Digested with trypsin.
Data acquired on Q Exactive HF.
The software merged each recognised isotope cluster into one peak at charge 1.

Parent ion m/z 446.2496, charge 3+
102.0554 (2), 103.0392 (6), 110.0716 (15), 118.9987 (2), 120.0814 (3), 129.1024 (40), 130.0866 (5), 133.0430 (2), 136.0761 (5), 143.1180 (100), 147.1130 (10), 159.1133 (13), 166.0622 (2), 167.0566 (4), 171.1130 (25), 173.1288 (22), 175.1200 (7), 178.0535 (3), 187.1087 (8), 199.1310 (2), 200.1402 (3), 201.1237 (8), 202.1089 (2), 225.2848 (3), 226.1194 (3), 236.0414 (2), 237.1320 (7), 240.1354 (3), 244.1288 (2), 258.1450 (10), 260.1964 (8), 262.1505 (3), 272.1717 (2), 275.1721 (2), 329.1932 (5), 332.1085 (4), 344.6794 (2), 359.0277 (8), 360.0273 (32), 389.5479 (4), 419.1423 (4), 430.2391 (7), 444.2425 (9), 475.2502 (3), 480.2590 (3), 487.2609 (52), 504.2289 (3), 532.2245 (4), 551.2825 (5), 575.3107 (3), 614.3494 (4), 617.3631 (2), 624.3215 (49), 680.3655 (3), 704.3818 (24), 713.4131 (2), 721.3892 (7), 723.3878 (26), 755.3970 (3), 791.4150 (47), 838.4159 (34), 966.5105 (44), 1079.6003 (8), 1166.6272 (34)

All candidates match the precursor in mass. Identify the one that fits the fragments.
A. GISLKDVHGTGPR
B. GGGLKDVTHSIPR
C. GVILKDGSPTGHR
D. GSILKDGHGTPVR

The answer is A. Ion matches (b and y): 15 for A, 2 for B, 1 for C and 7 for D.

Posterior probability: 0.99
Fragment matches:
175.1200 y(1)
272.1717 y(2)
329.1932 y(3)
430.2391 y(4)
487.2609 y(5)
624.3215 y(6)
723.3878 y(7)
838.4159 y(8)
966.5105 y(9)
1079.6003 y(10)
1166.6272 y(11)
389.5479 y(11) 3+
171.1130 b(2)
258.1450 b(3)
614.3494 b(6)
713.4131 b(7)
475.2502 y(9)-NH3 2+
240.1354 b(3)-H2O
143.1180 a(2)
173.1288 internal-IS-CO
201.1237 internal-IS
244.1288 internal-KD
444.2425 internal-SLKD
480.2590 internal-KDVH
110.0716 immonium H